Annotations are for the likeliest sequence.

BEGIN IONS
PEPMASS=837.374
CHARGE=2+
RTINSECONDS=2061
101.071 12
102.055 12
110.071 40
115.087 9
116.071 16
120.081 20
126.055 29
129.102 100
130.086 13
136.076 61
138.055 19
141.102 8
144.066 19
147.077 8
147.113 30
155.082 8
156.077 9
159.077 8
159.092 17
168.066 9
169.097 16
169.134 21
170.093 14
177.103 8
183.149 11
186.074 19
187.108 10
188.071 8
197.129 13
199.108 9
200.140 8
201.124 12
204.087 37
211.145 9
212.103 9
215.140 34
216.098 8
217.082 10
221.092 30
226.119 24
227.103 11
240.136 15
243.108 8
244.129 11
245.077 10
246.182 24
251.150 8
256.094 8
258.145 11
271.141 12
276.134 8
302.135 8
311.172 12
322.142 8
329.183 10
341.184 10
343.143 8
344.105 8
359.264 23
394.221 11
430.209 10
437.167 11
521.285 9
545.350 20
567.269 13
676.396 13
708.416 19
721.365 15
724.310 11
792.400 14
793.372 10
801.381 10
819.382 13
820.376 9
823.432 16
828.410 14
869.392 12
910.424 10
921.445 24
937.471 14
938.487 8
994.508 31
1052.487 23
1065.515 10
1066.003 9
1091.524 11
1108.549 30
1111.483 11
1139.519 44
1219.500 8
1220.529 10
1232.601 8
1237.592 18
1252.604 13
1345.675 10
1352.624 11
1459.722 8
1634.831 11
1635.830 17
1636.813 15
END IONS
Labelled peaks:
  147.113 y1
  246.182 y2
  359.264 y3
  545.350 y4
  708.416 y5
  823.432 y6
  937.471 y7
  994.508 y8
  1108.549 y9
  1237.592 y10
  1352.624 y11
  221.092 b2
  322.142 b3
  437.167 b4
  129.102 y1-H2O
  130.086 y1-NH3
  1091.524 y9-NH3
  102.055 imm E
  136.076 imm Y
  159.092 imm W
Leading candidate: YGTDENGNDYWLVK (secure)
PTMs: none
Formula: C75H104N18O26
Calculated monoisotopic mass: 1672.7369 Da
Share of listed intensity explained: 32%
Cleavages seen: 12 of 13
Precursor neutral mass: 1672.733 Da
Order not fixed by the main ion series: Y1-G2

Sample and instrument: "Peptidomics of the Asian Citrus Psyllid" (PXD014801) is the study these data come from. Organism: Diaphorina citri. No digest: the peptides were measured without adding a protease. Measured on Orbitrap Fusion Lumos.